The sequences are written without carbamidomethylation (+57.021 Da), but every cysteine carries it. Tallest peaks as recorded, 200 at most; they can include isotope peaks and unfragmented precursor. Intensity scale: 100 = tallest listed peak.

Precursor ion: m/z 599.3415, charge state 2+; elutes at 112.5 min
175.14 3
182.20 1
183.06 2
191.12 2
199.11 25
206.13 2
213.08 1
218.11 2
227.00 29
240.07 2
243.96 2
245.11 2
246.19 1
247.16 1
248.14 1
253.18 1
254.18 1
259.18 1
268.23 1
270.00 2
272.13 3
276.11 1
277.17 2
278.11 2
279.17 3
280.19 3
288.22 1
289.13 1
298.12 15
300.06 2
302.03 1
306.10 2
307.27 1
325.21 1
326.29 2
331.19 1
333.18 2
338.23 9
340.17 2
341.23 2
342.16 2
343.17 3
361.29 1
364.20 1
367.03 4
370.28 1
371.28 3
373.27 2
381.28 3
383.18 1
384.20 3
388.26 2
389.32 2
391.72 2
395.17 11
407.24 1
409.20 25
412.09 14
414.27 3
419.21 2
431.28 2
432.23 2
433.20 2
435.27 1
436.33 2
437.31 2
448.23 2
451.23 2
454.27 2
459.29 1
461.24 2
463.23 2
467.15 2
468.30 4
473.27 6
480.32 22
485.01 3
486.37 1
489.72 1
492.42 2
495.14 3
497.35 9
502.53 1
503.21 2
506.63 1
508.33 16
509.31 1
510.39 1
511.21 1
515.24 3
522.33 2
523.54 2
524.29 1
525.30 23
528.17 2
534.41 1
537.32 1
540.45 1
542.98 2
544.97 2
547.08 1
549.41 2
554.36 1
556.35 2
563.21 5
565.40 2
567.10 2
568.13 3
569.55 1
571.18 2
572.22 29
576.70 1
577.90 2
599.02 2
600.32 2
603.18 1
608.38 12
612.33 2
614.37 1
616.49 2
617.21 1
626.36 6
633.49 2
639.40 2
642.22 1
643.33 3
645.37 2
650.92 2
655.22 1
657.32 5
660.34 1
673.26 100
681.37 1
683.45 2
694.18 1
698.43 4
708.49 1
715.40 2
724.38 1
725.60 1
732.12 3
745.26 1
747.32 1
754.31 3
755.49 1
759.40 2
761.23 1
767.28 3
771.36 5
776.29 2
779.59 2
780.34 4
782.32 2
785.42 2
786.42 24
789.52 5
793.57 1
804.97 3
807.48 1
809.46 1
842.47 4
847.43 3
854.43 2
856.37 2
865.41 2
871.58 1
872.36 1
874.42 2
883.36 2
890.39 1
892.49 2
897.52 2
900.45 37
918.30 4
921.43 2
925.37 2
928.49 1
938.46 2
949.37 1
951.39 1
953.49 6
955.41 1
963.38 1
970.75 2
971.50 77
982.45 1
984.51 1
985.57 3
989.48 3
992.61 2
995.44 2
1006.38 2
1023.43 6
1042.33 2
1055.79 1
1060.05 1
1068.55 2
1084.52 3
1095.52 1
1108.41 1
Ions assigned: [(175.14, "y1"), (199.11, "a2"), (227.00, "b2"), (298.12, "b3"), (338.23, "y2"), (384.20, "a4"), (395.17, "b4-NH3"), (409.20, "y3"), (412.09, "b4"), (497.35, "a5"), (508.33, "b5-NH3"), (509.31, "b5-NH3 isotope"), (525.30, "b5"), (572.22, "y4"), (608.38, "b6-H2O"), (626.36, "b6"), (673.26, "y5"), (771.36, "b7-H2O"), (786.42, "y6"), (789.52, "b7"), (842.47, "b8-H2O"), (900.45, "y7"), (953.49, "y8-H2O"), (971.50, "y8"), (1023.43, "b9"), (1084.52, "y9")]
Possible identities:
1) ILANITYAYR (confidence 99%)
Formula: C56H88N14O15 | Calculated mass: 1196.6554 Da | Precursor error: +10.9 ppm | Share of listed intensity explained: 59% | Backbone bonds with an ion: 9 of 9 | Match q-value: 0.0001 | Organism: Leishmania donovani | Neutral mass: 1196.668 Da | Order taken from the database: none

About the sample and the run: Taxonomy: Leishmania donovani. Recorded for this sample: strain: HU3; material: promastigote cells; time: mid-logarithmic growth phase; medium: RPMI with 10% fetal bovine serum and hemin. Protein digestion was performed with trypsin. Acquired on LTQ Orbitrap Velos. Fragment tolerance: 0.5 m/z.